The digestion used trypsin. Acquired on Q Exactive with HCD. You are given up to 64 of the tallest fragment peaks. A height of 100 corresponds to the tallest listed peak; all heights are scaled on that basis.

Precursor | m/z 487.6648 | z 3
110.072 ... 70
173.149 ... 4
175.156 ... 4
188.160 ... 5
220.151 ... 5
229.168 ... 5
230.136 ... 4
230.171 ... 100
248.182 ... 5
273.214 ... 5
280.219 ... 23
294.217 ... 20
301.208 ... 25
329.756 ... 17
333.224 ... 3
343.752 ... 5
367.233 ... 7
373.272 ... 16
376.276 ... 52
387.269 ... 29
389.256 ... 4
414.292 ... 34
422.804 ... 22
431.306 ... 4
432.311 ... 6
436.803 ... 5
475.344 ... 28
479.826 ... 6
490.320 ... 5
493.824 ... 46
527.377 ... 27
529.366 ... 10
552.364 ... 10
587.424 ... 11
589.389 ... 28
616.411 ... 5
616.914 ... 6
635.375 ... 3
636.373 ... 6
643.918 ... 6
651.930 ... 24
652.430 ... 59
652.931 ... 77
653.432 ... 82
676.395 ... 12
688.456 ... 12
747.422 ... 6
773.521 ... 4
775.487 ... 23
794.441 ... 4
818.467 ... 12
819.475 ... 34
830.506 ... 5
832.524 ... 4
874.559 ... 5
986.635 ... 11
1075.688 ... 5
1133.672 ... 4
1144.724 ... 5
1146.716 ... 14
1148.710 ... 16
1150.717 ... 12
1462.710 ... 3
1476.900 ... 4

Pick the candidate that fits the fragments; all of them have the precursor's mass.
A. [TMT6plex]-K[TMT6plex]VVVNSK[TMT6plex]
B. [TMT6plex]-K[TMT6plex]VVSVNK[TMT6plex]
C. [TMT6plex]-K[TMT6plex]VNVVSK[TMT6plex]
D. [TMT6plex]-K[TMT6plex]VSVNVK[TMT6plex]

Best fit: D

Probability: 0.99
Fragment ions:
cleaved tag: 230.171
b1++: 294.217
b2++: 343.752
y1: 376.276
b3++: 387.269
b4++: 436.803
y2: 475.344
b5++: 493.824
b1: 587.424
y3: 589.389
y4: 688.456
b3: 773.521
y5: 775.487
y6: 874.559
b5: 986.635